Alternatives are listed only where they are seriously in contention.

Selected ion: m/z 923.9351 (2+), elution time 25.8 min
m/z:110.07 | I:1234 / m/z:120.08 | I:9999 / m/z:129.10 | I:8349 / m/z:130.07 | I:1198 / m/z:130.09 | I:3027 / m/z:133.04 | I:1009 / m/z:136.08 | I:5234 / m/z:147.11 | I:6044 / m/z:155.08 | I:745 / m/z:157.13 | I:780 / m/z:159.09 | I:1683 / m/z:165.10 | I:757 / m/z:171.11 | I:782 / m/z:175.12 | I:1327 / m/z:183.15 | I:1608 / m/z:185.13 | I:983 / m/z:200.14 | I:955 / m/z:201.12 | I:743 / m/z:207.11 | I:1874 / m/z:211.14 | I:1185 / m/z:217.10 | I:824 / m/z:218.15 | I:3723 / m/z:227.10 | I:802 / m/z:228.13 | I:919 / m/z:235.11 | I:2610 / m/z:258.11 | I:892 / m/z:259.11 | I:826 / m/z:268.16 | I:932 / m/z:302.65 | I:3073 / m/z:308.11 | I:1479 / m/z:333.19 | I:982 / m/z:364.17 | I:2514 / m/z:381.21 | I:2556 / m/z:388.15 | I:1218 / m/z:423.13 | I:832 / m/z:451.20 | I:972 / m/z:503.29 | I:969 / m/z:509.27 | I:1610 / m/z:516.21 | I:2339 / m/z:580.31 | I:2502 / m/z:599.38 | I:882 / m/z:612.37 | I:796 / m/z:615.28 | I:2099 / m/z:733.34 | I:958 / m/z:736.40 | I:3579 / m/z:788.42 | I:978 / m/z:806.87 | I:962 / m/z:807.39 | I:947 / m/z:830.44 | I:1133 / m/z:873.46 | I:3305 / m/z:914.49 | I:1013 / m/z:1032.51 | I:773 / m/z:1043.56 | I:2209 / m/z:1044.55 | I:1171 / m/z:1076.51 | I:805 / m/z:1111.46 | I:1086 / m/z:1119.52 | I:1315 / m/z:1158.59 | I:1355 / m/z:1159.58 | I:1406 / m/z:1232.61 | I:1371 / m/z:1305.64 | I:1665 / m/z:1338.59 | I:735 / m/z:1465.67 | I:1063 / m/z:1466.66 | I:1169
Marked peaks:
mz,ion
147.11,y1 +K
218.15,y2 +A
381.21,y3 +Y
509.27,y5 +GA
580.31,y6 +A
736.40,y8 +GV
873.46,y9 +H
1043.56,y11 +GL
1158.59,y12 +D
1305.64,y13 +F
1465.67,y14 +C(cam)
733.34,y14^2+
806.87,y15^2+ +F
235.11,b2 +FS
1111.46,b9
1338.59,b12 +GVA
1466.66,b14 +GA
129.10,y1-H2O
130.09,y1-NH3
200.14,y2-H2O
201.12,y2-NH3
217.10,b2-H2O
364.17,b3-H2O
207.11,a2
171.11,internal-GL
228.13,internal-GVA
308.11,internal-FC(cam)
423.13,internal-C(cam)FD
110.07,imm. H
120.08,imm. F
133.04,imm. C(cam)
136.08,imm. Y
Assignment: FSFC(cam)FDGLHGVAGAYAK
Estimated confidence: 99%
Next best: n/a
Cleavages seen: 12 of 16
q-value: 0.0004
Protein's organism: Brachypodium distachyon
Probable co-eluting peptide: VDKGLVPLVGSNDESWC(cam)QGLDGLASR (3+), giving y1 175.12, y5 503.29, b6 612.37, y8 788.42, y10 1076.51

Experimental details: Sample origin: Brachypodium distachyon. Recorded for this sample: material: leaf; health: healthy; extract: co-immunoprecipitation eluate, in-gel trypsin digest. Enzyme: trypsin. Precursors were fragmented using HCD; instrument: Q Exactive HF.